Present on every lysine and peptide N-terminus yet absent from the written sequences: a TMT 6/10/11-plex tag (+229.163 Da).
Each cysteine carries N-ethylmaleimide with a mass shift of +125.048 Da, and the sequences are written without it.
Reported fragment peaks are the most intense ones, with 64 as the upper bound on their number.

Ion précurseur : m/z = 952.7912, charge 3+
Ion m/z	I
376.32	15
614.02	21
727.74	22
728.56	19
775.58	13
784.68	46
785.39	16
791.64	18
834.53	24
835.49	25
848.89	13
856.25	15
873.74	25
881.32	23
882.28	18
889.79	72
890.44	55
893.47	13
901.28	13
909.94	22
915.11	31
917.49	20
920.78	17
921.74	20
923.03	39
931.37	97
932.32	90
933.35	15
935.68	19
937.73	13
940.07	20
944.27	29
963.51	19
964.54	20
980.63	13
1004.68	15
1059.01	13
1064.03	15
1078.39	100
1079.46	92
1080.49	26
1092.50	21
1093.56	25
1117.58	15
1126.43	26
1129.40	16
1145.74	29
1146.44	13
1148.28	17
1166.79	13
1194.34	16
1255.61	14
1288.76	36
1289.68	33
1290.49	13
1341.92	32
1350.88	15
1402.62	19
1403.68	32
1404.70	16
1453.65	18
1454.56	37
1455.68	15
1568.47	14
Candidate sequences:
1) AAEIGYEDPINPTYEATN(+0.98)AMYHR - 0.60
2) other - 0.40
Marked peaks: 893.47 is y7, 964.54 is y8, 1093.56 is y9, 1454.56 is y12, 727.74 is y12++, 784.68 is y13++, 889.79 is y15++, 834.53 is b6, 963.51 is b7, 1288.76 is b10, 1402.62 is b11, 1126.43 is b19++, 1341.92 is b22++, 873.74 is b14-H2O++, 1289.68 is b10 13C, 1455.68 is y12 13C

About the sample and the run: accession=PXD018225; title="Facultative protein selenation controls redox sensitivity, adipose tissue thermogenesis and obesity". The origin of the sample is Mus musculus. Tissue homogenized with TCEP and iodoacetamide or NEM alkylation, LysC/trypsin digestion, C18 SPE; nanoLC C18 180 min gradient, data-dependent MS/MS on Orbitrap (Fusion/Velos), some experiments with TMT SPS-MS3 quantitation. Proteins were subjected to digestion with trypsin. MS instrument: LTQ Orbitrap Velos | fragmentation: CID. MS2 resolution: low (0.5 m/z tolerance).